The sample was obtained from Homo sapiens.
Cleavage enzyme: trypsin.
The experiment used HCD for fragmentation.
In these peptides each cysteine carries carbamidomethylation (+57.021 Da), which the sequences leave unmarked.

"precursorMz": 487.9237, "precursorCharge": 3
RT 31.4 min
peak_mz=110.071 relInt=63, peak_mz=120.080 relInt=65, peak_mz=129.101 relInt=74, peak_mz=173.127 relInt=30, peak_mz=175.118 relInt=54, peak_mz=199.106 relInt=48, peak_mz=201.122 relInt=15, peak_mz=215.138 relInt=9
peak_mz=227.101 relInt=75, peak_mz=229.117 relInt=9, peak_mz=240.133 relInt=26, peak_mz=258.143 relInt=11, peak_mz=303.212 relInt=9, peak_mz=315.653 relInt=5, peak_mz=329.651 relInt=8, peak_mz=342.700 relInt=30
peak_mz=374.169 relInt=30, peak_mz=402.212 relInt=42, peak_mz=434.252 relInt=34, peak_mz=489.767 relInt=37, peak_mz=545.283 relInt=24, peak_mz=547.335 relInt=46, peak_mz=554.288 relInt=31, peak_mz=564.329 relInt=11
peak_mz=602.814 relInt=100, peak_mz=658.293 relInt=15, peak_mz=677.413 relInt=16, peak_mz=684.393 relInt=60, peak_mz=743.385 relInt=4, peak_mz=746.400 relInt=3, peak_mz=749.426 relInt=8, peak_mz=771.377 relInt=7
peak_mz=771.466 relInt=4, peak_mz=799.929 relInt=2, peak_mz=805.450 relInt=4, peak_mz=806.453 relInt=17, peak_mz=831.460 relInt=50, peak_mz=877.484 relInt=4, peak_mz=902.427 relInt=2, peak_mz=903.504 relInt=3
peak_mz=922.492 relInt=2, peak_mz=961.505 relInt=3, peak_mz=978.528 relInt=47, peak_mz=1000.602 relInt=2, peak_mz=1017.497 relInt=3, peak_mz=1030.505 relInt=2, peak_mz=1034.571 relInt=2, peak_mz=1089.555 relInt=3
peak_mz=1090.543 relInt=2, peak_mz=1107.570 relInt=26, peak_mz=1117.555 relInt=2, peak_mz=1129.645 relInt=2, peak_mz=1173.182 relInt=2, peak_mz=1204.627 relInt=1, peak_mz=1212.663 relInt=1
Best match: GSIPEFFHIMKR
Est. probability: 0.99
PTMs: none | Monoisotopic mass: 1460.7598 Da | Mass error: -7.2 ppm | Explained intensity: 83% | Cleavages seen: 9 of 11 | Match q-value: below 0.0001 | Source protein: L-aminoadipate-semialdehyde dehydrogenase-phosphopantetheinyl transferase (AASDHPPT, Q9NRN7) | Protein positions: 139-150 | Taxon: Homo sapiens | Residues whose order the peaks leave open: G1-I3
Interpreted peaks: 175.118 y1 +R, 303.212 y2 +K, 434.252 y3 +M, 547.335 y4 +I, 684.393 y5 +H, 342.700 y5^2, 831.460 y6 +F, 978.528 y7 +F, 489.767 y7^2, 1107.570 y8 +E, 554.288 y8^2, 1204.627 y9 +P, 602.814 y9^2, 402.212 y9^3, 258.143 b3 +GSI, 961.505 y7-NH3, 1089.555 y8-H2O, 1090.543 y8-NH3, 545.283 y8-H2O^2, 240.133 b3-H2O, 173.127 internal SI-CO, 199.106 internal PE-CO, 201.122 internal SI, 227.101 internal PE, 374.169 internal PEF, 658.293 internal PEFFH, 771.377 internal PEFFHI, 110.071 imm H, 120.080 imm F